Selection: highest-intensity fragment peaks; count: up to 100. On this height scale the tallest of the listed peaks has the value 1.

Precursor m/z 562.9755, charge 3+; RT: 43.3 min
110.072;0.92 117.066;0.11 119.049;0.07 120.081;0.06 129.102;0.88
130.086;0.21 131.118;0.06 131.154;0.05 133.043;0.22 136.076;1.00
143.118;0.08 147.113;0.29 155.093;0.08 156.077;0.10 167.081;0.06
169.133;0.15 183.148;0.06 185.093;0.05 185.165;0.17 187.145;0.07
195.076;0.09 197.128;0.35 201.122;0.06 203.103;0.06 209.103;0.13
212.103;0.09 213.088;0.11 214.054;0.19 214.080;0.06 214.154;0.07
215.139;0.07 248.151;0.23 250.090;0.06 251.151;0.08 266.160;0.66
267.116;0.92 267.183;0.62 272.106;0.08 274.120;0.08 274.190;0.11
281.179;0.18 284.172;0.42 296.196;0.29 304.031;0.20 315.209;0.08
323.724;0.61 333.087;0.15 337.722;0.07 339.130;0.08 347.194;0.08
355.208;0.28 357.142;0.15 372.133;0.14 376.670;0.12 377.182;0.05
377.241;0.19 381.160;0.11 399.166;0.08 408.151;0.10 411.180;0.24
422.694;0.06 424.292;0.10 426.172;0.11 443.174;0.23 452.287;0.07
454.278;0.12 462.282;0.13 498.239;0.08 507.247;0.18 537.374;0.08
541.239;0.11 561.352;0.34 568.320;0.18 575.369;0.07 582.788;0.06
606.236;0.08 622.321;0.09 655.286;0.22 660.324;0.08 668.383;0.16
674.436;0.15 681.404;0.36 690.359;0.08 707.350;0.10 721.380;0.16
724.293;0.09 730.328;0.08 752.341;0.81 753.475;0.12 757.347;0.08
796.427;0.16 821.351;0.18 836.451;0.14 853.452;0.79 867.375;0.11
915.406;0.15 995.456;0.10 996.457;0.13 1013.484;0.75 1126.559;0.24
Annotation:
- y1 +K, 147.113
- y2 +H, 284.172
- y3 +A, 355.208
- y4 +V, 454.278
- y5 +N, 568.320
- y6 +L, 681.404
- y7 +D, 796.427
- y8 +G, 853.452
- y9 +C(+57.02), 1013.484
- y9^2, 507.247
- y10 +I, 1126.559
- b2 +HK, 266.160
- b4 +PV, 462.282
- b5 +V, 561.352
- b5^2, 281.179
- b6 +I, 674.436
- b6^2, 337.722
- y1-18, 129.102
- y1-17, 130.086
- y9-17, 996.457
- y9-18^2, 498.239
- b2-18, 248.151
- internal PVV, 296.196
- internal C(+57.02)GD, 333.087
- internal KPVV, 424.292
- Imm-H, 110.072
- Imm-C(cam), 133.043
ID: HKPVVIC(+57.02)GDLNVAHK
P(correct): 99%
Other candidates: none close
Modifications: carbamidomethylation on C7; Elemental formula: C74H123N23O20S; Monoisotopic mass: 1685.9035 Da; Precursor error: +0.7 ppm; Intensity explained: 43%; Taxon: Helicobacter cinaedi; Measured neutral mass: 1685.905 Da

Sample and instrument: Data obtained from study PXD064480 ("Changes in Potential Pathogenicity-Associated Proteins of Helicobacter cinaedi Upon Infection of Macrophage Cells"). The analysed material came from Helicobacter cinaedi CCUG 18818 = ATCC BAA-847. Sample conditions: strain: ATCC BAA-847. Peptides were generated by digestion with trypsin. Spectrometer: Q Exactive HF.